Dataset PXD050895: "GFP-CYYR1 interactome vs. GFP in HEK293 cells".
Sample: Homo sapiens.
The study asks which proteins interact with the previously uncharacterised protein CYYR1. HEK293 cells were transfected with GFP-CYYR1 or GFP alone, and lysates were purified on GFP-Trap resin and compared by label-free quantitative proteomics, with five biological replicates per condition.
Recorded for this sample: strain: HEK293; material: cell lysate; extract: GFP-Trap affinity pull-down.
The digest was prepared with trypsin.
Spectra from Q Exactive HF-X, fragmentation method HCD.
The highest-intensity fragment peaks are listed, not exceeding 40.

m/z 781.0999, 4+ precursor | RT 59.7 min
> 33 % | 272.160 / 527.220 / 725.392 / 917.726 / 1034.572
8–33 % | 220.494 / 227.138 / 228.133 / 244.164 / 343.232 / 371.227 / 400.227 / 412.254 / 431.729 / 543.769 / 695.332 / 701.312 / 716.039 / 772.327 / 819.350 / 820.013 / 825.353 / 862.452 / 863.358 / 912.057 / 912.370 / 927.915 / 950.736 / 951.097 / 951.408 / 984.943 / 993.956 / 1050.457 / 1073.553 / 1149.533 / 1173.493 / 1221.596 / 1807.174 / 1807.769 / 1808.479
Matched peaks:
y3: 400.227
y6: 725.392
y7: 862.452
y7++: 431.729
y9++: 543.769
y15++: 927.915
y16++: 984.943
y17++: 1050.457
y21+++: 863.358
y22+++: 917.726
y23+++: 950.736
b3: 272.160
b4: 371.227
a3: 244.164
a4: 343.232
int. NL: 228.133
Likeliest peptide: TGLVYDQNMMNHCNLWDSHHPEVPQR
Reliability: fairly confident
Formula: C133H197N41O41S3 | Mass error: -1.5 ppm | Share of listed intensity explained: 44% | Source protein: Protein deacetylase HDAC6 (HDAC6, Q9UBN7) | Species: Homo sapiens | Order not shown by the fragments: T1-L3, D6-M9, H12-D17, S18-H19, P21-V23, P24-R26